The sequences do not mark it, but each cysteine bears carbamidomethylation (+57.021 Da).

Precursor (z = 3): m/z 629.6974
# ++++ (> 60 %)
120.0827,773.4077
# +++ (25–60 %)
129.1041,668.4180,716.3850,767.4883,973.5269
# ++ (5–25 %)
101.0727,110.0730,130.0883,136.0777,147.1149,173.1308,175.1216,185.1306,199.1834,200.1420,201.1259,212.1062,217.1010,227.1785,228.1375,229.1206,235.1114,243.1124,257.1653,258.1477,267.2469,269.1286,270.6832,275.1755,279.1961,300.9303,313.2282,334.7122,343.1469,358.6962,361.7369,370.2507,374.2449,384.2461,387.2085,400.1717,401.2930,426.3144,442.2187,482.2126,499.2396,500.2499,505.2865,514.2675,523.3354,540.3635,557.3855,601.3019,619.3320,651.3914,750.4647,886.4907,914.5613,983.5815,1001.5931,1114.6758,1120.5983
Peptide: KALLNQVFSLGPNMVQK
P(correct): 99%
PTMs: none; Molecular formula: C85H143N23O23S; Calculated mass: 1886.0448 Da; Error: +13.5 ppm; Share of listed intensity explained: 86%; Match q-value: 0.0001; Protein's organism: Carnobacterium divergens; Neutral mass: 1886.070 Da; Order taken from the database: K1-A2
Assignments: immonium Q (101.0727) | immonium F (120.0827) | y1-H2O (129.1041) | y1-NH3 (130.0883) | y1 (147.1149) | int(SL-CO) (173.1308) | int(AL) (185.1306) | int(LL-CO) (199.1834) | b2 (200.1420) | int(SL) (201.1259) | int(PN) (212.1062) | int(FS-H2O) (217.1010) | int(LL) (227.1785) | int(LN) (228.1375) | int(FS) (235.1114) | int(NQ) (243.1124) | y2-H2O (257.1653) | y2-NH3 (258.1477) | int(GPN) (269.1286) | b5^2 (270.6832) | y2 (275.1755) | b3 (313.2282) | b6^2 (334.7122) | int(PNM) (343.1469) | y6^2 (358.6962) | y3 (374.2449) | b7^2 (384.2461) | y7^2 (387.2085) | int(GPNM) (400.1717) | b4 (426.3144) | int(PNMV) (442.2187) | y4 (505.2865) | b5-NH3 (523.3354) | b5 (540.3635) | y5 (619.3320) | b6-NH3 (651.3914) | b6 (668.4180) | y6 (716.3850) | b7-NH3 (750.4647) | b7 (767.4883) | y7 (773.4077) | y8 (886.4907) | b8 (914.5613) | y9 (973.5269) | b9-H2O (983.5815) | b9 (1001.5931) | b10 (1114.6758) | y10 (1120.5983)

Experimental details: Sample details: material: bacterial cells; medium: meat simulation medium; time: exponential growth phase. Proteolysis was carried out with trypsin. Acquisition details: instrument Q Exactive HF-X, fragmentation HCD.